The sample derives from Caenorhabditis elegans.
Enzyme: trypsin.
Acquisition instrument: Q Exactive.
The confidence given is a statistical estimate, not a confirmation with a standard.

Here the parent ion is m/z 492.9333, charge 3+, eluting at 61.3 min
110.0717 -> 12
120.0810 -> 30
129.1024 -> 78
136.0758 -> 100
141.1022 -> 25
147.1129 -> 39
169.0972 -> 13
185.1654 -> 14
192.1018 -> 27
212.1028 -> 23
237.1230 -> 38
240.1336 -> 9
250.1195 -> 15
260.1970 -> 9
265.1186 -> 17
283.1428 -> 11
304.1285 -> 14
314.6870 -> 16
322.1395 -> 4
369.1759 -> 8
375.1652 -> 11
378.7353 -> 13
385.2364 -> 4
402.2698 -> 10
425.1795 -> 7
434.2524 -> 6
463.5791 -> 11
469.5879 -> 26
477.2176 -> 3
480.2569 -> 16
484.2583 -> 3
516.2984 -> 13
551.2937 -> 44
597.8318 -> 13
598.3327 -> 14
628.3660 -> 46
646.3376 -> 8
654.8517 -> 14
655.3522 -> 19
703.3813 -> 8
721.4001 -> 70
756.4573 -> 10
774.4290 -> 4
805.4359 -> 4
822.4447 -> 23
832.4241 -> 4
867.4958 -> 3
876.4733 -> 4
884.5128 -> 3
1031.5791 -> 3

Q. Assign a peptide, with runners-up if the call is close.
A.
* APNYFQKPEAALK 0.99

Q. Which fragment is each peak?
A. 147.1129: y1; 260.1970: y2; 402.2698: y4; 628.3660: y6; 314.6870: y6^2+; 756.4573: y7; 378.7353: y7^2+; 884.5128: y8; 1031.5791: y9; 516.2984: y9^2+; 597.8318: y10^2+; 654.8517: y11^2+; 703.3813: y12^2+; 169.0972: b2; 283.1428: b3; 129.1024: y1-18; 867.4958: y8-17; 434.2524: y8-17^2+; 646.3376: y11-17^2+; 141.1022: a2; 212.1028: internal-PN; 369.1759: internal-PEAA; 375.1652: internal-PNY; 425.1795: internal-NYF; 120.0810: Imm-F; 136.0758: Imm-Y; 598.3327: y10^2+ isotope; 655.3522: y11^2+ isotope
Probably mixed in: YTGIATGFR (2+, m/z 493.26): 265.1186: b2; 322.1395: b3; 480.2569: y4; 551.2937: y5; 721.4001: y7; 822.4447: y8